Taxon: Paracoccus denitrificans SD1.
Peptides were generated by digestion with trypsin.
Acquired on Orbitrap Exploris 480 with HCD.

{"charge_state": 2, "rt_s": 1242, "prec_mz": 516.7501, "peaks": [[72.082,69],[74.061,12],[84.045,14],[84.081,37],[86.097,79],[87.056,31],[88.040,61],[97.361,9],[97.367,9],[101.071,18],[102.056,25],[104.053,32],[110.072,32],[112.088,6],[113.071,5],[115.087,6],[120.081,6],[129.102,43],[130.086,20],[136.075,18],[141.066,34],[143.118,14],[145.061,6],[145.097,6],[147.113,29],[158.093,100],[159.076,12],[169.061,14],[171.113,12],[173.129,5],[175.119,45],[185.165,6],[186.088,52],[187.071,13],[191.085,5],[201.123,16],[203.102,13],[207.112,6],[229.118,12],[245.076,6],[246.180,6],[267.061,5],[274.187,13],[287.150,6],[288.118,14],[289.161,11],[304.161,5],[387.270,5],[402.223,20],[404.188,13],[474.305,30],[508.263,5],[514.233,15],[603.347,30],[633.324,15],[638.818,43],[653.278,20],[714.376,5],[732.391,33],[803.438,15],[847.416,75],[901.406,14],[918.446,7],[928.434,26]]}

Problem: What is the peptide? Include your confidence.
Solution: NADEESLVR, 99%

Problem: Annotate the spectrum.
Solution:
175.119 → y1
274.187 → y2
387.270 → y3
474.305 → y4
603.347 → y5
732.391 → y6
847.416 → y7
918.446 → y8
186.088 → b2
714.376 → y6-H2O
169.061 → b2-NH3
87.056 → a1
158.093 → a2
159.076 → internal AD-CO
173.129 → internal SL-CO
187.071 → internal AD
201.123 → internal SL
245.076 → internal DE
72.082 → Imm-V
84.045 → Imm-E-H2O
86.097 → Imm-L/I
88.040 → Imm-D
102.056 → Imm-E
112.088 → Imm-R-NH3

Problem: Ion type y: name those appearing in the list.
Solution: y1, y2, y3, y4, y5, y6, y7 and y8.

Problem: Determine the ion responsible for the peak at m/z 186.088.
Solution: The ion observed at m/z 186.088 is b2. It represents the first 2 residues (NA), charge 1+.